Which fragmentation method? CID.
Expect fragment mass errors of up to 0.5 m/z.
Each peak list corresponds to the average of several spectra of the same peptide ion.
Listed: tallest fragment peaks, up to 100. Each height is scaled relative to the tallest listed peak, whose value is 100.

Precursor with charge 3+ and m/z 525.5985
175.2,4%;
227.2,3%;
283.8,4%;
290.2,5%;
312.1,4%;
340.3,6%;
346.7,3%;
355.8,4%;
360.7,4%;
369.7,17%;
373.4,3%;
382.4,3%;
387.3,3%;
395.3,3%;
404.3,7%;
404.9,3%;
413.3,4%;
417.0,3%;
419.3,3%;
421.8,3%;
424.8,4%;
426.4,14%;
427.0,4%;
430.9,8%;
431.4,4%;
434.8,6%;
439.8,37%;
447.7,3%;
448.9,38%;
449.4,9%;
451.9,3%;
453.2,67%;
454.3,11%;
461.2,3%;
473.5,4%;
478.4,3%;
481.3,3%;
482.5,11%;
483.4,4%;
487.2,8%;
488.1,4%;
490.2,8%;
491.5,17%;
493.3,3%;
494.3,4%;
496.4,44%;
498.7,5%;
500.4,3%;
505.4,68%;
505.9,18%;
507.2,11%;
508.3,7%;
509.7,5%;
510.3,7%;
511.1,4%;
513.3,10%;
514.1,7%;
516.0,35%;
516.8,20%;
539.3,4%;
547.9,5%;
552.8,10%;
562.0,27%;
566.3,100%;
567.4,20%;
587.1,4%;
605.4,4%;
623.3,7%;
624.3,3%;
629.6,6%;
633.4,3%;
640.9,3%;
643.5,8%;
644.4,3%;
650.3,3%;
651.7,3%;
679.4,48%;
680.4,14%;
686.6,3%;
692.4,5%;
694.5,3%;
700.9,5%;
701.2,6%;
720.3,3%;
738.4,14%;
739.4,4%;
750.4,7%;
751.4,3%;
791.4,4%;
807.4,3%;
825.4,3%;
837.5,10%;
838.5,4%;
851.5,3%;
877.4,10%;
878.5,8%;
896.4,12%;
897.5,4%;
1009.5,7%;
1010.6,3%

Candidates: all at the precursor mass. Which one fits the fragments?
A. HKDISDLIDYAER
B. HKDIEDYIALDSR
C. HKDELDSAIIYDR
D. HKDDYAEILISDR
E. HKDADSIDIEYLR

C fits best. Tally of matched b and y ions: 5 for A, 10 for B, 25 for C, 7 for D and 11 for E.

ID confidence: confident
Interpreted peaks: y1 at 175.2, y2 at 290.2, y3 at 453.2, y4 at 566.3, y5 at 679.4, y6 at 750.4, y7 at 837.5, b4 at 510.3, b5 at 623.3, b6 at 738.4, b6 2+ at 369.7, b7 at 825.4, b8 at 896.4, b8 2+ at 448.9, b9 at 1009.5, b9 2+ at 505.4, b10 2+ at 562.0, b12 2+ at 700.9, b8-H2O 2+ at 439.8, b9-H2O 2+ at 496.4, b10-H2O 2+ at 552.8, y3 isotope at 454.3, y4 isotope at 567.4, b5 isotope at 624.3, y5 isotope at 680.4, b6 isotope at 739.4, y6 isotope at 751.4, y7 isotope at 838.5, b8 isotope at 897.5, b9 isotope at 1010.6